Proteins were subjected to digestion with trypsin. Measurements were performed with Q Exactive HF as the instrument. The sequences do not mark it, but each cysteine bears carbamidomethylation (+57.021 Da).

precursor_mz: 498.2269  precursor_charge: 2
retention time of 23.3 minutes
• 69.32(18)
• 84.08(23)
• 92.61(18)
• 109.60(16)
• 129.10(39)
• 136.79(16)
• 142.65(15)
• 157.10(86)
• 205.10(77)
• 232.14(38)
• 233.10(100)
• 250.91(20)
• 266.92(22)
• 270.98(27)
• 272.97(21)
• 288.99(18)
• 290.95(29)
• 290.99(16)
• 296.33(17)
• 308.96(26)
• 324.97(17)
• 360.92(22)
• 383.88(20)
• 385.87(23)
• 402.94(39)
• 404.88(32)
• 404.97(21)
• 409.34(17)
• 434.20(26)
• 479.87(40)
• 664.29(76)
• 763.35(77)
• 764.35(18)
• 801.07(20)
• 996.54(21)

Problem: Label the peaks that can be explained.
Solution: 232.14 y2 +GR, 434.20 y4 +SD, 664.29 y6 +TE, 763.35 y7 +V, 233.10 b2 +TM, 205.10 a2

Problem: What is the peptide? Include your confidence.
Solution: TMVTESDGR
Estimated confidence: 99%
Alternatives: none in contention

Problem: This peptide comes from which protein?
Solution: Nucleoside triphosphate/diphosphate phosphatase (BATR1942_01915, A0ABN3ZB24), residues 45 to 53.

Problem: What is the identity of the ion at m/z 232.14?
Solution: Peak m/z 232.14 -> y2: the last 2 residues (GR), charge 1+.

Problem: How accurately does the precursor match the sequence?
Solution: The calculated m/z equals 498.2268; accordingly, the error equals +0.3 ppm.

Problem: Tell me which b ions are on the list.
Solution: b2.